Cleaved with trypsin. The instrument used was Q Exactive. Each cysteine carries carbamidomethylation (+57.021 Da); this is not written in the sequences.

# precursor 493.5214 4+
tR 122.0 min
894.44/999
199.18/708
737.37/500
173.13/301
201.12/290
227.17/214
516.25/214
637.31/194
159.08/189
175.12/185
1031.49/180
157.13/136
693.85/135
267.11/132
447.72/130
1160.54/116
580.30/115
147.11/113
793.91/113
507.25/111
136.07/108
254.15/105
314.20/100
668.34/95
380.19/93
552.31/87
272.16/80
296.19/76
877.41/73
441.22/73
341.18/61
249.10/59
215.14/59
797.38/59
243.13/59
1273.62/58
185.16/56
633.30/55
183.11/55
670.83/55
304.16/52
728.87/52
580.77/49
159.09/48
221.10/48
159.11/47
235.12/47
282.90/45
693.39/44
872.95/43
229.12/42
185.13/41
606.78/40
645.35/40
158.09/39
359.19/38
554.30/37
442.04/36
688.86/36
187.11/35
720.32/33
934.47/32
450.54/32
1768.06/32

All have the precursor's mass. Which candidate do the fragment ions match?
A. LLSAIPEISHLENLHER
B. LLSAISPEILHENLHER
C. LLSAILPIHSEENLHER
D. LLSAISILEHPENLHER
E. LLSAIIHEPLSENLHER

The peptide is LLSAISILEHPENLHER (D). Series b and y, matched ions: 12 for A, 13 for B, 12 for C, 20 for D and 11 for E.

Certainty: 99%
Peaks accounted for: 894.44 y7; 199.18 a2; 737.37 y12 2+; 173.13 LS-CO internal; 201.12 LS internal; 227.17 b2; 516.25 y8 2+; 637.31 y10 2+; 159.08 SA internal; 175.12 y1; 1031.49 y8; 157.13 AI-CO internal; 693.85 y11 2+; 267.11 EH internal; 447.72 y7 2+; 1160.54 y9; 793.91 y13 2+; 507.25 y8-H2O 2+; 254.15 LSA-H2O internal; 314.20 b3; 668.34 y5; 380.19 LEH internal; 272.16 LSA internal; 296.19 b3-H2O; 877.41 y7-NH3; 441.22 y3; 249.10 EH-H2O internal; 215.14 LE-CO internal; 797.38 y6; 243.13 LE internal; 1273.62 y10; 183.11 LS-H2O internal; 304.16 y2; 580.77 y9 2+; 235.12 HP internal; 872.95 y15 2+; 185.13 AI internal; 158.09 y1-NH3; 359.19 SAIS internal; 554.30 y4; 720.32 PENLHE internal